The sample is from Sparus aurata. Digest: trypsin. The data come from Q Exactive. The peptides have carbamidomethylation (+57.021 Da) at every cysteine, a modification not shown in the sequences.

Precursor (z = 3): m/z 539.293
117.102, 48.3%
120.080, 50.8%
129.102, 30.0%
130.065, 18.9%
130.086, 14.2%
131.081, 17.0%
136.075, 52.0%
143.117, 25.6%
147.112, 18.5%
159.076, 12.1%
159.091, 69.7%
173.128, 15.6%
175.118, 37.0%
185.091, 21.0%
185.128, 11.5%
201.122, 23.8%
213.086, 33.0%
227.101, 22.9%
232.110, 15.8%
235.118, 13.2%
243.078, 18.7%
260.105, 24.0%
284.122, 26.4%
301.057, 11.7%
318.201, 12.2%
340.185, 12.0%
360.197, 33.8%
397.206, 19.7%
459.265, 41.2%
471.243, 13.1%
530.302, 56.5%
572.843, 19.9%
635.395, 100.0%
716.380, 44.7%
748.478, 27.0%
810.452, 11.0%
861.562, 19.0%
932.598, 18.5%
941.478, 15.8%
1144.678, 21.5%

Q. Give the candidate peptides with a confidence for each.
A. VCPDPDALLPHLIR
Match probability: 99%
Could also be: none

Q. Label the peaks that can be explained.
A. y1 = 175.118, a2 = 232.110, b2 = 260.105, int PDA = 284.122, y5++ = 318.201, int PDAL = 397.206, y10++ = 572.843, y5 = 635.395, y6 = 748.478, y7 = 861.562, y8 = 932.598, y10 = 1144.678

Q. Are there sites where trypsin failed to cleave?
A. There are none.